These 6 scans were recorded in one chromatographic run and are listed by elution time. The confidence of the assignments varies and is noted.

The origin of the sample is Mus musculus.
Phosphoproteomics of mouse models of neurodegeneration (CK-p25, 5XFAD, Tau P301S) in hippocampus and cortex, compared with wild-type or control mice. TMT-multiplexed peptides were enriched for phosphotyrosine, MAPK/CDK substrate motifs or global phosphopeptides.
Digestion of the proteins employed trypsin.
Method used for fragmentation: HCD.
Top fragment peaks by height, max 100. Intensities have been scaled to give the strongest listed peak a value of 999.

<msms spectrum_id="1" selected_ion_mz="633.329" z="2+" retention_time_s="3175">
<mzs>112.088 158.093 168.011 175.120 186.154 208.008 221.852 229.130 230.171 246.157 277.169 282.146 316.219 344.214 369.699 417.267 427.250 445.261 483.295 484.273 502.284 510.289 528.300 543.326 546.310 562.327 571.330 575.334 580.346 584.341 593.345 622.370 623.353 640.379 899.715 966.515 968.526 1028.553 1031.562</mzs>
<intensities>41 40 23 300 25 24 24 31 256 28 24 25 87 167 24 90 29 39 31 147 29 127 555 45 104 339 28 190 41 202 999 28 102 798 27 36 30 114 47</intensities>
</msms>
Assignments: y1 +R at 175.120; y2 +A at 246.157; y5 +PSL at 543.326; y6 +P at 640.379; b1 +[TMT6plex]-N at 344.214; b2 +T at 445.261; y1-NH3 at 158.093; y2-NH3 at 229.130; y6-H2O at 622.370; y6-NH3 at 623.353; b2-H2O at 427.250; b3-H3PO4 at 528.300; a1 at 316.219; a2 at 417.267; parent-H3PO4 2+ at 584.341; int. PPS at 282.146; immonium R-NH3 at 112.088; tag ion at 230.171
Interpretation: [TMT6plex]-NTT[Phospho]PPSLAR (confidence 98%)
Monoisotopic mass: 1264.6380 Da | Intensity explained: 54%

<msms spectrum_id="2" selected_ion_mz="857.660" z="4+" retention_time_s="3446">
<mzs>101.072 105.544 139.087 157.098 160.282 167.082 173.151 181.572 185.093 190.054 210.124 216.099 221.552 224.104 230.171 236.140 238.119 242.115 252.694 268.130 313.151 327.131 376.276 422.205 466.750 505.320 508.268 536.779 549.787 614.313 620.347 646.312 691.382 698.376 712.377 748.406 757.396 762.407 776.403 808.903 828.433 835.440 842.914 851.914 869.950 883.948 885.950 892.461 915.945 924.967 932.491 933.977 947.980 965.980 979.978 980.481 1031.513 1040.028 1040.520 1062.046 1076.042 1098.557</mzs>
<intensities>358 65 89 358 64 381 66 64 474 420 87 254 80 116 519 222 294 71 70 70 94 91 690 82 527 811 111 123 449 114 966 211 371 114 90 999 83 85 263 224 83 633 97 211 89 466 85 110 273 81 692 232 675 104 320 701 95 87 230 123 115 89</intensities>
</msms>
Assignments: y1 +K[TMT6plex] at 376.276; y2 +E at 505.320; y3 +D at 620.347; y4 +A at 691.382; y5 +G at 748.406; y6 +S at 835.440; y7 +P at 932.491; y7 2+ at 466.750; b1 +[Acetyl]-M[Oxidation] at 190.054; b9 2+ at 646.312; b13 2+ at 851.914; b14 2+ +Q at 915.945; b15 2+ +Q at 979.978; y8-H3PO4 2+ at 508.268; b13-H2O 2+ at 842.914; int. PS-CO at 157.098; int. PS-H2O at 167.082; int. PS at 185.093; int. QS at 216.099; int. PSG-H2O at 224.104; int. PSG at 242.115; int. QPS at 313.151; immonium Q at 101.072; tag ion at 230.171; b15 2+ iso1 at 980.481
Interpretation: [Acetyl]-M[Oxidation]EEGGRDK[TMT6plex]TPVQSQQPSATT[Phospho]PSGADEK[TMT6plex] (confidence 65%); or [Acetyl]-M[Oxidation]EEGGRDK[TMT6plex]TPVQSQQPS[Phospho]ATTPSGADEK[TMT6plex] (confidence 25%); or [Acetyl]-M[Oxidation]EEGGRDK[TMT6plex]TPVQSQQPSAT[Phospho]TPSGADEK[TMT6plex] (confidence 10%)
Same sequence; the site is what is uncertain.

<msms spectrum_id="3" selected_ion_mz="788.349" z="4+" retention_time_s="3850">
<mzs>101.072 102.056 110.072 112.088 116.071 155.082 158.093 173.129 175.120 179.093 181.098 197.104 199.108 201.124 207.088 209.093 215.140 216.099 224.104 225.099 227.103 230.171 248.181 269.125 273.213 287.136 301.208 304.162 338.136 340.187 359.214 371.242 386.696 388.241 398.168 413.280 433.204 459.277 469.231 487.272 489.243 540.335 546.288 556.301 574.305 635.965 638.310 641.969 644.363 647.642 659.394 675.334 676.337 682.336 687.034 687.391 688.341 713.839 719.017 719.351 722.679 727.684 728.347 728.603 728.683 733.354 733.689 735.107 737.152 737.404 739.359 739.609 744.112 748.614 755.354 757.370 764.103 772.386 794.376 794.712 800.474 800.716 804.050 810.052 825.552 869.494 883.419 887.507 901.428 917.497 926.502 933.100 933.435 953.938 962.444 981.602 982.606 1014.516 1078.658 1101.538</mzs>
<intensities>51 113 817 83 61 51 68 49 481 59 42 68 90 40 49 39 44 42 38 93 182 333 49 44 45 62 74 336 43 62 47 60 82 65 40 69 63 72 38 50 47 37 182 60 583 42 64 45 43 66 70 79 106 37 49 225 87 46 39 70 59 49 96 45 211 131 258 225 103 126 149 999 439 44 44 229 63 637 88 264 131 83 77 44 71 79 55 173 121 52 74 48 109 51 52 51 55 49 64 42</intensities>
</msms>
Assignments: y1 +R at 175.120; y2 +E at 304.162; y3 +E at 433.204; y4 +L at 546.288; y5 +E at 675.334; y6 +P at 772.386; y6 2+ at 386.696; y7 +E at 901.428; y8 +L at 1014.516; y9 +S at 1101.538; b1 +[TMT6plex]-A at 301.208; b2 +S at 388.241; b3 +A at 459.277; b4 +D at 574.305; y1-NH3 at 158.093; y2-NH3 at 287.136; y6-NH3 at 755.354; y7-H2O at 883.419; b6-H3PO4 at 757.370; a1 at 273.213; int. LEP at 340.187; int. LEPE at 469.231; immonium E at 102.056; immonium R-NH3 at 112.088; tag ion at 230.171
Interpretation: [TMT6plex]-ASADNS[Phospho]PGRGSRDGS[Phospho]TGSSLEPELEER (confidence 35%); or [TMT6plex]-ASADNS[Phospho]PGRGSRDGSTGS[Phospho]SLEPELEER (confidence 25%); or [TMT6plex]-ASADNS[Phospho]PGRGSRDGST[Phospho]GSSLEPELEER (confidence 20%); or [TMT6plex]-ASADNS[Phospho]PGRGS[Phospho]RDGSTGSSLEPELEER (confidence 10%)
Same sequence; the site is what is uncertain.

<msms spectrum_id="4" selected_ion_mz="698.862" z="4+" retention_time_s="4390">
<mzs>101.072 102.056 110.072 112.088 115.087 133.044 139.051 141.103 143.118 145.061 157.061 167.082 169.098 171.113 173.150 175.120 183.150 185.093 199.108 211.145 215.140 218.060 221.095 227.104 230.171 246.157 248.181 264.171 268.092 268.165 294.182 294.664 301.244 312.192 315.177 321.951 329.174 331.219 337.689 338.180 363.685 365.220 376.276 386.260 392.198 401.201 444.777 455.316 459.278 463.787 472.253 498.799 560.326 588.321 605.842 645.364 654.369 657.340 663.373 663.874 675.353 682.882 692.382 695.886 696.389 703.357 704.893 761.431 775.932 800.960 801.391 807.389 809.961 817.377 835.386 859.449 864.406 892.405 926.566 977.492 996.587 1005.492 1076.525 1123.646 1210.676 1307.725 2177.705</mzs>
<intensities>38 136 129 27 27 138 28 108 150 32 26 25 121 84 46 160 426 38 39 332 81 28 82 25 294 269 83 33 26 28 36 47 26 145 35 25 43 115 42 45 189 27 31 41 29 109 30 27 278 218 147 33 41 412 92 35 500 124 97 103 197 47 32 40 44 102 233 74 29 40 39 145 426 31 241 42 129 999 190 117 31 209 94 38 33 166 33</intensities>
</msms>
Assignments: y1 +R at 175.120; y2 +A at 246.157; y4 +PE at 472.253; y6 +PK[TMT6plex] at 926.566; y6 2+ at 463.787; y10 2+ at 703.357; b1 +[TMT6plex]-T at 331.219; b2 +Q at 459.278; b3 +E at 588.321; b4 +S at 675.353; b5 +C[Carbamidomethyl] at 835.386; b6 +G at 892.405; b7 +I at 1005.492; b8 +A at 1076.525; y8-H3PO4 at 1123.646; y9-H3PO4 at 1210.676; y9-H3PO4 2+ at 605.842; y10-H3PO4 at 1307.725; y10-H3PO4 2+ at 654.369; y11-H3PO4 2+ at 704.893; y12-H3PO4 2+ at 761.431; y13-H3PO4 2+ at 809.961; b4-H2O at 657.340; b5-H2O at 817.377; a3 at 560.326; a5 at 807.389; a6 at 864.406; a7 at 977.492; int. AP-CO at 141.103; int. GI-CO at 143.118; int. PS-H2O at 167.082; int. AP at 169.098; int. GI at 171.113; int. PL-CO at 183.150; int. PS at 185.093; int. TP at 199.108; int. PL at 211.145; int. LT at 215.140; int. C[Carbamidomethyl]G at 218.060; int. PE at 227.104; int. PLT-H2O at 294.182; int. PLT at 312.192; int. PK[TMT6plex] at 455.316; immonium Q at 101.072; immonium E at 102.056; immonium R-NH3 at 112.088; immonium C(cam) at 133.044; tag ion at 230.171
Interpretation: [TMT6plex]-TQESC[Carbamidomethyl]GIAPLTPSQS[Phospho]PK[TMT6plex]PEAR (confidence 80%); or [TMT6plex]-TQESC[Carbamidomethyl]GIAPLTPS[Phospho]QSPK[TMT6plex]PEAR (confidence 15%)
Same sequence; the site is what is uncertain.

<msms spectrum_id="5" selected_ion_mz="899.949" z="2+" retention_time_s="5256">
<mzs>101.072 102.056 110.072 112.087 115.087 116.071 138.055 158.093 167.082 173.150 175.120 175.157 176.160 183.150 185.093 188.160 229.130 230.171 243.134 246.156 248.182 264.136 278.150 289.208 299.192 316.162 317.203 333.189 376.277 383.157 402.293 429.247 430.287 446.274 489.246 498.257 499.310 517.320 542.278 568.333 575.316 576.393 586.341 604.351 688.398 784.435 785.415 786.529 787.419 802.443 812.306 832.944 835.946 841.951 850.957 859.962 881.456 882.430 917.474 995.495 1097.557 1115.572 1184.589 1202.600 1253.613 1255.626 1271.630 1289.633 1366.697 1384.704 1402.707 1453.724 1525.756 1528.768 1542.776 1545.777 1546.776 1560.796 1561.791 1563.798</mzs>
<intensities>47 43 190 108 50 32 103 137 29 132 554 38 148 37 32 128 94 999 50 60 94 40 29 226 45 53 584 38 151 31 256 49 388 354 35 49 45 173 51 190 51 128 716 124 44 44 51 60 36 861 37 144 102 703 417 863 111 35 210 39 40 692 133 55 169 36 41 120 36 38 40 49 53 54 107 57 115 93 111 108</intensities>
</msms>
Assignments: y1 +R at 175.120; y2 +A at 246.156; y3 +S at 333.189; y4 +L at 446.274; y5 +E at 575.316; y6 +L at 688.398; y7 +N at 802.443; y8 +D at 917.474; y10 +PT at 1115.572; b1 +[TMT6plex]-S at 317.203; b2 +L at 430.287; b3 +S at 517.320; y1-NH3 at 158.093; y2-NH3 at 229.130; y3-NH3 at 316.162; y4-NH3 at 429.247; y7-NH3 at 785.415; y10-H2O at 1097.557; y11-H3PO4 at 1184.589; y12-H3PO4 at 1271.630; y13-H3PO4 at 1384.704; b3-H2O at 499.310; b4-H3PO4 at 586.341; b6-H3PO4 at 784.435; a1 at 289.208; a2 at 402.293; parent-H3PO4 2+ at 850.957; int. LE at 243.134; immonium E at 102.056; immonium R-NH3 at 112.087; tag ion at 230.171
Interpretation: [TMT6plex]-SLSS[Phospho]PTDNLELSAR (confidence 90%); or [TMT6plex]-SLSSPT[Phospho]DNLELSAR (confidence 5%)
Same sequence; the site is what is uncertain.
Monoisotopic mass: 1797.8713 Da | Intensity explained: 59%

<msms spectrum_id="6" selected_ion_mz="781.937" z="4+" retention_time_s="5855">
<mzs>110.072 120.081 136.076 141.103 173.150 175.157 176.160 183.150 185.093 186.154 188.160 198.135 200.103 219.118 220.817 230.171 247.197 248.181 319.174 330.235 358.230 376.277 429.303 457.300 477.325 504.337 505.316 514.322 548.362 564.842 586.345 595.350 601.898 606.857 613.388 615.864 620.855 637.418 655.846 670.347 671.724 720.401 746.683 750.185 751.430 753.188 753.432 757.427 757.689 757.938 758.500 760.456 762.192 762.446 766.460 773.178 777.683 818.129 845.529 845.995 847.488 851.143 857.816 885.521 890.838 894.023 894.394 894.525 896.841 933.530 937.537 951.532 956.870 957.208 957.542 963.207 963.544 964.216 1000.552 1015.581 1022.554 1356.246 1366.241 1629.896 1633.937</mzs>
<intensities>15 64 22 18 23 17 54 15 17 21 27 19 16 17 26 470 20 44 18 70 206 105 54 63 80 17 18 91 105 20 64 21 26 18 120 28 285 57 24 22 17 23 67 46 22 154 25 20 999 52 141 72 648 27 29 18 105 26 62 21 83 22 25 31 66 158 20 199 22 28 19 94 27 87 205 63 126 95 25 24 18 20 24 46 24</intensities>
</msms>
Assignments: y1 +K[TMT6plex] at 376.277; y2 +T at 477.325; y3 +A at 548.362; y5 +PL at 758.500; y6 +S at 845.529; y7 2+ +K[TMT6plex] at 601.898; y8 2+ +A at 637.418; y10 2+ +EE at 766.460; y13 2+ +PGT at 894.023; b1 +[TMT6plex]-Q at 358.230; b2 +V at 457.300; b3 +G at 514.322; b4 +V at 613.388; b5 +F at 760.456; b6 +S at 847.488; b8 +PA at 1015.581; b9 2+ +R at 586.345; b10-H3PO4 2+ at 620.855; a1 at 330.235; a2 at 429.303; parent-NH3 4+ at 777.683; immonium F at 120.081; tag ion at 230.171; y13 2+ iso1 at 894.525
Interpretation: [TMT6plex]-QVGVFSPARS[Phospho]PGTEEAK[TMT6plex]SPLATK[TMT6plex] (confidence 99%)
Monoisotopic mass: 3123.6938 Da | Intensity explained: 42%